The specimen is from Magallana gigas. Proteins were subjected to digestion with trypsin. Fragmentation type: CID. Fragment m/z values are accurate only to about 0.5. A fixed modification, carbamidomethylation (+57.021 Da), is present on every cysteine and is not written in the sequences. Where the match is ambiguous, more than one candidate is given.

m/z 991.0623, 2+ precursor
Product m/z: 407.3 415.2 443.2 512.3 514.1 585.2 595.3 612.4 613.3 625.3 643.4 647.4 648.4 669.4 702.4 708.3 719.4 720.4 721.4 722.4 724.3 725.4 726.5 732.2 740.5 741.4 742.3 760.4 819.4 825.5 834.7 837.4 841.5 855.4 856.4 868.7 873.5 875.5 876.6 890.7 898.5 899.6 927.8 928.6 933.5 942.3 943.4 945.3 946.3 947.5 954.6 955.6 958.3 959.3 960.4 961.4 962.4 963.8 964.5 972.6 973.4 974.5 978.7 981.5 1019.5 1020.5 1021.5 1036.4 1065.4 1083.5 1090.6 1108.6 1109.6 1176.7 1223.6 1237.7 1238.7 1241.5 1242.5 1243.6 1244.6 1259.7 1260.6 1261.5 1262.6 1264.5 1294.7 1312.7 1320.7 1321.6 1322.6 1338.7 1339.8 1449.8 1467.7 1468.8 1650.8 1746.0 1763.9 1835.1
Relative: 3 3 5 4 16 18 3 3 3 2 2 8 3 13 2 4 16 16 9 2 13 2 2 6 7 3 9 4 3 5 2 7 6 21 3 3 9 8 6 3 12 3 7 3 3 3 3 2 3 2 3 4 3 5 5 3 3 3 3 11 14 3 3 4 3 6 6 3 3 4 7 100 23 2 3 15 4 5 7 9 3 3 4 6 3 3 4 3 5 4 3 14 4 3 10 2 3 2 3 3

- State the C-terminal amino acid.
  K, that is, lysine.

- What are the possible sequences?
  ISISLETEPLGTAGPLALAK
Probability: 99%

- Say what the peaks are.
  [(514.1, "b5+"), (595.3, "y6-NH3+"), (612.4, "y6+"), (625.3, "b6-H2O+"), (643.4, "b6+"), (669.4, "y7+"), (740.5, "y8+"), (741.4, "y8+ M+1"), (841.5, "y9+"), (855.4, "b8-H2O+"), (856.4, "b8-H2O+ M+1"), (873.5, "b8+"), (898.5, "y10+"), (899.6, "y10+ M+1"), (1083.5, "b10+"), (1090.6, "y12-H2O+"), (1108.6, "y12+"), (1109.6, "y12+ M+1"), (1223.6, "b12-H2O+"), (1237.7, "y13+"), (1238.7, "y13+ M+1"), (1241.5, "b12+"), (1294.7, "b13-H2O+"), (1312.7, "b13+"), (1320.7, "y14-H2O+"), (1338.7, "y14+"), (1339.8, "y14+ M+1"), (1449.8, "y15-H2O+"), (1467.7, "y15+"), (1468.8, "y15+ M+1"), (1746.0, "b18-H2O+"), (1835.1, "b19+")]

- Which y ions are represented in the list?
  y6, y7, y8, y9, y10, y12, y13, y14 and y15.

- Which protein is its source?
  mannose-1-phosphate guanylyltransferase (A0A8W8LLS0), residues 75 to 94.

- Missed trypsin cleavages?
  None were missed.

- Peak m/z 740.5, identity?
  m/z 740.5 is y8+: the last 8 residues (AGPLALAK), charge 1+.